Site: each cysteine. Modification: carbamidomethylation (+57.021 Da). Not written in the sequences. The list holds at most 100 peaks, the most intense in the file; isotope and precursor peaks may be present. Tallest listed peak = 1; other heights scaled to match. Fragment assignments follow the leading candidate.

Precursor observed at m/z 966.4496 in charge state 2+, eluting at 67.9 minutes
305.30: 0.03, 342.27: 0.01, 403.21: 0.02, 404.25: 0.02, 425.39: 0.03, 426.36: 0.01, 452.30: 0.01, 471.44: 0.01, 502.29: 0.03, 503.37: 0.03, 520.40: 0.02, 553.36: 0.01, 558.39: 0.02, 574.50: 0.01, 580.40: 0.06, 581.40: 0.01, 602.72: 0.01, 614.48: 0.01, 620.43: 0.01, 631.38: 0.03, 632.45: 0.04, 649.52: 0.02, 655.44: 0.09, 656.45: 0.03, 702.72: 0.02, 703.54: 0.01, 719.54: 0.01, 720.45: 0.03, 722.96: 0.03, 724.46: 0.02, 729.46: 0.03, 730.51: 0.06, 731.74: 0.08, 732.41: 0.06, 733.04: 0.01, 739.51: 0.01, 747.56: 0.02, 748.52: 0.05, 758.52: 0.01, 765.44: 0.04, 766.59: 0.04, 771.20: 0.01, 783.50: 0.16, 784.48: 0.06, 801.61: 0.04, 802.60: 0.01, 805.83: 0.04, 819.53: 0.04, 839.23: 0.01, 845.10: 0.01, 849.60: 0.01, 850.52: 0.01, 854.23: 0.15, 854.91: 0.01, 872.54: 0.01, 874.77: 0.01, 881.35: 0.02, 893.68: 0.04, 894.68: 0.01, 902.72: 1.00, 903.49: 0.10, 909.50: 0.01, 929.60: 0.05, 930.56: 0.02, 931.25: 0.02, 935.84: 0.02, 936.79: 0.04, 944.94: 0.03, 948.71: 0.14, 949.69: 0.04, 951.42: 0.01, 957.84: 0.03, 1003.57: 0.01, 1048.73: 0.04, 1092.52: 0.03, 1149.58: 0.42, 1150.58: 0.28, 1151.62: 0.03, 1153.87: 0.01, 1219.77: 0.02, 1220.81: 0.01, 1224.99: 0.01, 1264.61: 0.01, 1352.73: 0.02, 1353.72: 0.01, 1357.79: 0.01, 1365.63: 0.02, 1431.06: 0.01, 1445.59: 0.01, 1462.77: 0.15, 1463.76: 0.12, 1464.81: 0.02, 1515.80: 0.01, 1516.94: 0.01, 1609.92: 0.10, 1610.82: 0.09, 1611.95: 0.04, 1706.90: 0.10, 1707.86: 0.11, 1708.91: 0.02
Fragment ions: {"580.40": "y4", "929.60": "y7", "1092.52": "y8", "1149.58": "y9", "1365.63": "y11", "1462.77": "y12", "731.74": "y12^2+", "1609.92": "y13", "1706.90": "y14", "854.23": "y14^2+", "902.72": "y15^2+", "783.50": "b7", "1352.73": "b12", "722.96": "y12-18^2+", "305.30": "b3-18", "765.44": "b7-18", "581.40": "y4 isotope", "784.48": "b7 isotope", "930.56": "y7 isotope", "1150.58": "y9 isotope", "1353.72": "b12 isotope", "1463.76": "y12 isotope", "1610.82": "y13 isotope", "1707.86": "y14 isotope"}
Possible sequences:
1) KPPFPTDGYGYEYNQR (prob. 99%)
PTMs: none | Chemical formula: C89H122N22O27 | Monoisotopic mass: 1930.8850 Da | Precursor mass error: -0.2 ppm | Intensity explained: 62% | Backbone bonds with an ion: 9 of 15 | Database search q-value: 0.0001

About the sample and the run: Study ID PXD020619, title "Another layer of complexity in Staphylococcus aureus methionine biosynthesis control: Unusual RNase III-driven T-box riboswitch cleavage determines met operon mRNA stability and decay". Biological source: Staphylococcus aureus subsp. aureus str. Newman. Protease used: trypsin. The data were collected using CID fragmentation. Fragment m/z values are accurate only to about 0.5.